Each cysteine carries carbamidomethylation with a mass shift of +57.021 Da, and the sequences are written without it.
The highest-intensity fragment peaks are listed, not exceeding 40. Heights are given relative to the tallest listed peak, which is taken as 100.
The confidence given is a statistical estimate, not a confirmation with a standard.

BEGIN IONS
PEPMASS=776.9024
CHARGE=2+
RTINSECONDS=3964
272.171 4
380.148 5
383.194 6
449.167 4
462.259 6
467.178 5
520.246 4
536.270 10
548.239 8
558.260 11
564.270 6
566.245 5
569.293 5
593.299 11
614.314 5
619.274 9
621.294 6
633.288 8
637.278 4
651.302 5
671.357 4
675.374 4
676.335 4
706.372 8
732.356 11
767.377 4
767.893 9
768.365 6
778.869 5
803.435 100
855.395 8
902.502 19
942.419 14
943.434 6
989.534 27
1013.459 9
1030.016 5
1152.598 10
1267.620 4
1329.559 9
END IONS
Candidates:
1. LATDYSVPLMTDVK (prob. 0.99)
Precursor mass error: +3.1 ppm; Share of listed intensity explained: 67%; Order not fixed by the main ion series: L1-T3, T11-K14
Peaks accounted for:
| m/z | ion |
|---|---|
| 380.148 | internal TDY |
| 383.194 | b4-H2O |
| 462.259 | y4 |
| 467.178 | internal TDYS |
| 536.270 | a5 |
| 558.260 | internal PLMTD |
| 564.270 | b5 |
| 593.299 | y5 |
| 633.288 | b6-H2O |
| 651.302 | b6 |
| 676.335 | y12-NH3(2+) |
| 706.372 | y6 |
| 732.356 | b7-H2O |
| 767.893 | parent-H2O(2+) |
| 803.435 | y7 |
| 902.502 | y8 |
| 989.534 | y9 |
| 1152.598 | y10 |
| 1267.620 | y11 |

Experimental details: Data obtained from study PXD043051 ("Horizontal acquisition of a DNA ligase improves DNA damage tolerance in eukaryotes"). The analysed material came from Adineta vaga. Recorded for this sample: material: whole animal soluble protein extract. Digestion: trypsin. What were the spectra measured on? timsTOF Pro.